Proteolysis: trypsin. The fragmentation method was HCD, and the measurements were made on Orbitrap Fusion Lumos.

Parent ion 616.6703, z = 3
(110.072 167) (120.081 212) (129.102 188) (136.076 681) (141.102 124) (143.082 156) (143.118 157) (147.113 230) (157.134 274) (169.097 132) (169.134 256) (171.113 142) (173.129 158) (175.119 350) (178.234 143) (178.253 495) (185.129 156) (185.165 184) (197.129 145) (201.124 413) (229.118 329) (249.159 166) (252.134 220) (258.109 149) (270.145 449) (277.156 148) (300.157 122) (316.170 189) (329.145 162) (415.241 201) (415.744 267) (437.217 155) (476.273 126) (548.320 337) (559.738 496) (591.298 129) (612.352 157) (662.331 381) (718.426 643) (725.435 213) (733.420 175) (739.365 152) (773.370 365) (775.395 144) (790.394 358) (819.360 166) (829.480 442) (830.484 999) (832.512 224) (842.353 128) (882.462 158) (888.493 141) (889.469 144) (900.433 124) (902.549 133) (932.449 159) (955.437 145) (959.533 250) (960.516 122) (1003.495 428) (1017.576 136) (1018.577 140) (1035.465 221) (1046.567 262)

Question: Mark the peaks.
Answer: 147.113 y1, 476.273 y4, 591.298 y5, 662.331 y6, 790.394 y7, 889.469 y8, 612.352 b5, 725.435 b6, 888.493 b7, 959.533 b8, 129.102 y1-H2O, 773.370 y7-NH3, 110.072 immonium H, 120.081 immonium F, 136.076 immonium Y

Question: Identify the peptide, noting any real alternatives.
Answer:
* LFHTLLYAVQADTVEK | 99%
Likely interfering peptide: AAADALGLPLYR, charge 2, m/z 615.85; its peaks: 143.082 b2, 175.119 y1, 329.145 b4, 548.320 y4, 718.426 y6, 902.549 y8, 1017.576 y9